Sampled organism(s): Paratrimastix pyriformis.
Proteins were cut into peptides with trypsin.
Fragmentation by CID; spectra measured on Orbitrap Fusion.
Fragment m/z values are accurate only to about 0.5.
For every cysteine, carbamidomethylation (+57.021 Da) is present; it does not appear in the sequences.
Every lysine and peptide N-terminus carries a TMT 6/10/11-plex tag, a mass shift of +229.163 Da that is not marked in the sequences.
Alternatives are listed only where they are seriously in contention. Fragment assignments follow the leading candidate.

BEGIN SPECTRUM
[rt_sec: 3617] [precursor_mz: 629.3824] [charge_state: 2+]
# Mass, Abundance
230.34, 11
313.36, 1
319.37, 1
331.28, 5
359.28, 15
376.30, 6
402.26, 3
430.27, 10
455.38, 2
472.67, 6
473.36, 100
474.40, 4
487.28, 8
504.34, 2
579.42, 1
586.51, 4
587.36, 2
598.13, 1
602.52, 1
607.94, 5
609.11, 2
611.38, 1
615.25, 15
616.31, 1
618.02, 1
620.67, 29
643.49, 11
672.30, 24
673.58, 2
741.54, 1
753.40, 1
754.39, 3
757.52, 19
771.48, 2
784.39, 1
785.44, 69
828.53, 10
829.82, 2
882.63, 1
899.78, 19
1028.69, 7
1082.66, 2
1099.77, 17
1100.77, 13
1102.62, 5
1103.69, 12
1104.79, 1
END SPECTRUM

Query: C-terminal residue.
Lysine, i.e. K.

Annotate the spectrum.
376.30 is y1, 473.36 is y2, 586.51 is y3, 643.49 is y4, 828.53 is y6, 359.28 is b1, 430.27 is b2, 487.28 is b3, 615.25 is b4, 672.30 is b5, 785.44 is b6, 754.39 is y5-NH3, 331.28 is a1, 402.26 is a2, 757.52 is a6, 620.67 is precursor-H2O++, 474.40 is y2 isotope, 616.31 is b4 isotope

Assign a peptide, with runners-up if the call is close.
- EAGQGIPK [99%]

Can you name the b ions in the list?
b1, b2, b3, b4, b5 and b6.

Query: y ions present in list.
y1, y2, y3, y4 and y6.